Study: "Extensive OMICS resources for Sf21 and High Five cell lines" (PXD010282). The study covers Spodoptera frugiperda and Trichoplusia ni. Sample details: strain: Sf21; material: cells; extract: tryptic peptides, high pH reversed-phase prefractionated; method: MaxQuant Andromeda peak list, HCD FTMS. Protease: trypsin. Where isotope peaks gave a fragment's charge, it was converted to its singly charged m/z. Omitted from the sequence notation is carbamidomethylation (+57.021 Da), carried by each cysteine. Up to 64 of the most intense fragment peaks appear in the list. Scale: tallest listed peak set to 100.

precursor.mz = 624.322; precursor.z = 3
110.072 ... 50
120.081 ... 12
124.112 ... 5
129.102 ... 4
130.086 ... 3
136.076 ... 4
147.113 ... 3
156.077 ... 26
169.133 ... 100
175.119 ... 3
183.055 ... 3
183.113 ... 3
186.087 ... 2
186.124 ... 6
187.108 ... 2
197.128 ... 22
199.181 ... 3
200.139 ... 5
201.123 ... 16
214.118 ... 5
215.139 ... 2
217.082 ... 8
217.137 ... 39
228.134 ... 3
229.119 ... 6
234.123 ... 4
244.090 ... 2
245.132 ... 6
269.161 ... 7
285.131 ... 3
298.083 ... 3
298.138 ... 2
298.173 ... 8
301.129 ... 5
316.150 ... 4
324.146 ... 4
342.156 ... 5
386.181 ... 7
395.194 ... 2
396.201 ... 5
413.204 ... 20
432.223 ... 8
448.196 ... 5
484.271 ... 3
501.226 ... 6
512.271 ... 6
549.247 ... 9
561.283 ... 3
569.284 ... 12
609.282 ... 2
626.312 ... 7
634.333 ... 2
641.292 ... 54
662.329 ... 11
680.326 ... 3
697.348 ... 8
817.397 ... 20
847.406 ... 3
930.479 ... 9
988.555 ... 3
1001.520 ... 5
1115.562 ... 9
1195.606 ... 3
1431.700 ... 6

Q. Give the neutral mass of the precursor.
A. 1869.944 Da [(m/z − 1.00728) × 3].

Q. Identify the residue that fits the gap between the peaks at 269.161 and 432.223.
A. The residue matching the gap of 163.062 is tyrosine (Y), residue mass 163.063.

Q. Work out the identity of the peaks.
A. 156.077 y1 +H, 269.161 y2 +L, 432.223 y3 +Y, 569.284 y4 +H, 817.397 y6 +TF, 930.479 y7 +I, 1001.520 y8 +A, 1115.562 y9 +N, 245.132 b2 +IM, 217.137 a2, 298.138 int. VTD-H2O, 316.150 int. VTD, 386.181 int. TFH, 413.204 int. PVTD, 448.196 int. FHY, 512.271 int. PVTDV, 549.247 int. TFHY, 561.283 int. FHYL, 626.312 int. PVTDVN, 110.072 immonium H, 120.081 immonium F, 136.076 immonium Y

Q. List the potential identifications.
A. IMPVTDVNAITFHYLH - almost certain, 99%

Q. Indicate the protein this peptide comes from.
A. Replication protein A 32 kDa subunit (LOC118269374, A0A2H1WZS3, Spodoptera frugiperda), residues 138 to 153.

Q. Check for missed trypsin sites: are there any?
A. No missed cleavages.

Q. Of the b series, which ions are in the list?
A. b2.

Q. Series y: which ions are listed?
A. y1, y2, y3, y4, y6, y7, y8 and y9.